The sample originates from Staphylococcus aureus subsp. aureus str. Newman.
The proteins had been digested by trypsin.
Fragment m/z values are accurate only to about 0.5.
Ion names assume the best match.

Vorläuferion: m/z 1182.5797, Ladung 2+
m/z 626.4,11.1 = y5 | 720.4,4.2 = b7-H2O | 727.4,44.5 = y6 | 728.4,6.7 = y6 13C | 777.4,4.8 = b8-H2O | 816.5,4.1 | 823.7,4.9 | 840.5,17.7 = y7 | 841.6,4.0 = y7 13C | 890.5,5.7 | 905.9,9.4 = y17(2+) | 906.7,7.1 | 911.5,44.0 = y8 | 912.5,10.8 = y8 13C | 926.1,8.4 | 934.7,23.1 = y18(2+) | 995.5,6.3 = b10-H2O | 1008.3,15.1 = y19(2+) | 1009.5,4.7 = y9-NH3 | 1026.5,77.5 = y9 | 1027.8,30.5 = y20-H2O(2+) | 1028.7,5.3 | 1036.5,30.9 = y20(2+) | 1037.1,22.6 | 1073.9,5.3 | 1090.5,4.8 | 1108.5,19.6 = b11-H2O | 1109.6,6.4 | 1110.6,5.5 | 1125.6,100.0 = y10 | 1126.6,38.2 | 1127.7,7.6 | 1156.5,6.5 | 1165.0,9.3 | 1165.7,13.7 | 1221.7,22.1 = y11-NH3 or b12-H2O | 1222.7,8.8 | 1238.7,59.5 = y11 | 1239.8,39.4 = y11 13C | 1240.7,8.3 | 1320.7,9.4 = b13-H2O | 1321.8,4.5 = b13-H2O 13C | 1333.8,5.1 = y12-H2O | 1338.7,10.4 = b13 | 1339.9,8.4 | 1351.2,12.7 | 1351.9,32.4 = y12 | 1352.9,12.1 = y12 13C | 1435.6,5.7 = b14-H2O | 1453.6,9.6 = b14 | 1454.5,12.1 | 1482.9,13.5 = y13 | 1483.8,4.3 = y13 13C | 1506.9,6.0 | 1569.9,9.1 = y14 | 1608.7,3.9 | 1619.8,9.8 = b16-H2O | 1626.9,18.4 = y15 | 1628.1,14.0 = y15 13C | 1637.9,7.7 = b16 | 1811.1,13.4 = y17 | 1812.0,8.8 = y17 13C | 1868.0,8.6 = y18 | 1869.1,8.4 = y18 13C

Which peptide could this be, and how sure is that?
YEGFGPSGSMLIVDALTNNVNR[Label:13C(6)15N(4)]
Assignment confidence: 99%